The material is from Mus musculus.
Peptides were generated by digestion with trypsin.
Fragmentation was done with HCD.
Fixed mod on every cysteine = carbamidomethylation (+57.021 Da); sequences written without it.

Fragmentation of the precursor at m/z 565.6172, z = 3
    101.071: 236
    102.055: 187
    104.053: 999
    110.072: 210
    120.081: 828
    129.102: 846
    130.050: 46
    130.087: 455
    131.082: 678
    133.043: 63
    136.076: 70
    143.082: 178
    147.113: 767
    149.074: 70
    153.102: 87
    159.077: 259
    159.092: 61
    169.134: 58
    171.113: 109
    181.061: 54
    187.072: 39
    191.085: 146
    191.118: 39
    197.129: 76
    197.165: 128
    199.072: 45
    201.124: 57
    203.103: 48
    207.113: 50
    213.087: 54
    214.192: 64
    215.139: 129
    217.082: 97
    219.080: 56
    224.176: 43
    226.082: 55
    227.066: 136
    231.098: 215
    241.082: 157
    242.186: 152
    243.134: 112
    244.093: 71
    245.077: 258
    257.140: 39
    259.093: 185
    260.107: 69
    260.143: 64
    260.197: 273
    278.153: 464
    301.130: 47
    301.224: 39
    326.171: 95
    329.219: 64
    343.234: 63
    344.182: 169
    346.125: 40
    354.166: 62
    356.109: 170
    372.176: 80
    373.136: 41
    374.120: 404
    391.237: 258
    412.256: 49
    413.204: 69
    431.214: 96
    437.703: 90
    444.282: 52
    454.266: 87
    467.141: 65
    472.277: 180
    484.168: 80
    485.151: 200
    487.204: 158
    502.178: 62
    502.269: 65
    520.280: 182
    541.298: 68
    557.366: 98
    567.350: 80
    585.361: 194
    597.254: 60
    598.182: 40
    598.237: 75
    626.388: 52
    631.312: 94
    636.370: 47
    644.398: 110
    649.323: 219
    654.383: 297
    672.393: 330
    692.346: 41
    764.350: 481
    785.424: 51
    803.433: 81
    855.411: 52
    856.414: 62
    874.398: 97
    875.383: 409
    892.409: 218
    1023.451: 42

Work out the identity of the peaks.
| m/z | ion |
|---|---|
| 147.113 | y1 +K |
| 278.153 | y2 +M |
| 391.237 | y3 +L |
| 520.280 | y4 +E |
| 649.323 | y5 +E |
| 764.350 | y6 +D |
| 892.409 | y7 +Q |
| 1023.451 | y8 +M |
| 242.186 | b2 +KL |
| 343.234 | b3 +T |
| 472.277 | b4 +E |
| 585.361 | b5 +L |
| 672.393 | b6 +S |
| 803.433 | b7 +M |
| 129.102 | y1-H2O |
| 130.087 | y1-NH3 |
| 260.143 | y2-H2O |
| 502.269 | y4-H2O |
| 631.312 | y5-H2O |
| 874.398 | y7-H2O |
| 875.383 | y7-NH3 |
| 437.703 | y7-H2O++ |
| 224.176 | b2-H2O |
| 454.266 | b4-H2O |
| 567.350 | b5-H2O |
| 654.383 | b6-H2O |
| 785.424 | b7-H2O |
| 214.192 | a2 |
| 444.282 | a4 |
| 557.366 | a5 |
| 644.398 | a6 |
| 191.085 | SM-CO internal |
| 197.129 | LT-H2O internal |
| 201.124 | LS internal |
| 203.103 | TE-CO internal |
| 213.087 | TE-H2O internal |
| 215.139 | LT internal |
| 217.082 | DE-CO internal |
| 219.080 | SM internal |
| 227.066 | DE-H2O internal |
| 231.098 | TE internal |
| 241.082 | EE-H2O internal |
| 243.134 | EL internal |
| 244.093 | QD internal |
| 245.077 | DE internal |
| 259.093 | EE internal |
| 260.107 | MQ internal |
| 326.171 | LTE-H2O internal |
| 344.182 | LTE internal |
| 354.166 | EEL-H2O internal |
| 356.109 | DEE-H2O internal |
| 372.176 | EEL internal |
| 373.136 | QDE internal |
| 374.120 | DEE internal |
| 431.214 | TELS internal |
| 487.204 | DEEL internal |
| 502.178 | QDEE internal |
| 101.071 | immonium Q |
| 102.055 | immonium E |
| 104.053 | immonium M |

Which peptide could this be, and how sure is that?
- KLTELSMQDEELMK | near certain, 99%

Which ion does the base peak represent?
Ion immonium M is the peak at m/z 104.053: the immonium ion of methionine.